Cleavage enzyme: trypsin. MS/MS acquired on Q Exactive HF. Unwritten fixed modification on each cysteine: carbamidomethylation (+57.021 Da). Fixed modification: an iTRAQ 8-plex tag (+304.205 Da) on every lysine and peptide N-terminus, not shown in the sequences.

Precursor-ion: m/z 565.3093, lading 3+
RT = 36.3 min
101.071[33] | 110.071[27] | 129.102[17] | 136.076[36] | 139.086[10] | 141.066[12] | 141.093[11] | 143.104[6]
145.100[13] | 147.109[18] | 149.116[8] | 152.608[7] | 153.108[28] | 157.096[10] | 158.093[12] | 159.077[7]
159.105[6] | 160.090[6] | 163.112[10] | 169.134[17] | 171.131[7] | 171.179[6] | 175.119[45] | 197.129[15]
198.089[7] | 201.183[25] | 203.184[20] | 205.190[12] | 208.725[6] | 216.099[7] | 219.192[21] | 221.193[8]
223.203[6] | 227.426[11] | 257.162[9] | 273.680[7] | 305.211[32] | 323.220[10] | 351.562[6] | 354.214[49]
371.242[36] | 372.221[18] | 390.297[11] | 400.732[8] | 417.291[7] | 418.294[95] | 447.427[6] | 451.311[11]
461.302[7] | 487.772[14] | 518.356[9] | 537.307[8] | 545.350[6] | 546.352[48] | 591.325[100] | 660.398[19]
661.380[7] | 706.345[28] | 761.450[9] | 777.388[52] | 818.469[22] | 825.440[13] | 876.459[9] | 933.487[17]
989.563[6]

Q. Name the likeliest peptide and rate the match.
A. LQNTGVADGYPVR
Reliability: high, 99%

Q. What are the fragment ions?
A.
mz,ion
101.071,imm(Q)
129.102,internal GV-28
136.076,imm(Y)
141.066,internal TG-18
157.096,internal GV
158.093,y1-17
159.077,internal TG
169.134,internal PV-28
175.119,y1
197.129,internal PV
198.089,internal NT-18
216.099,internal NT
257.162,y2-17
305.211,whole tag
354.214,y3-17
371.242,y3
390.297,a1
418.294,b1
518.356,a2
546.352,b2
591.325,y5
660.398,b3
706.345,y6
761.450,b4
777.388,y7
818.469,b5
876.459,y8
933.487,y9

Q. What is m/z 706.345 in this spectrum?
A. The ion observed at m/z 706.345 is y6. It represents the last 6 residues (DGYPVR), charge 1+.

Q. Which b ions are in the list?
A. b1, b2, b3, b4 and b5.

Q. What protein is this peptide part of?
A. Palladin (PALLD, A0A452G6Q2), residues 1202 to 1214; the same sequence is also encoded elsewhere (other genes: 1).

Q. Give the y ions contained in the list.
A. y1, y3, y5, y6, y7, y8 and y9.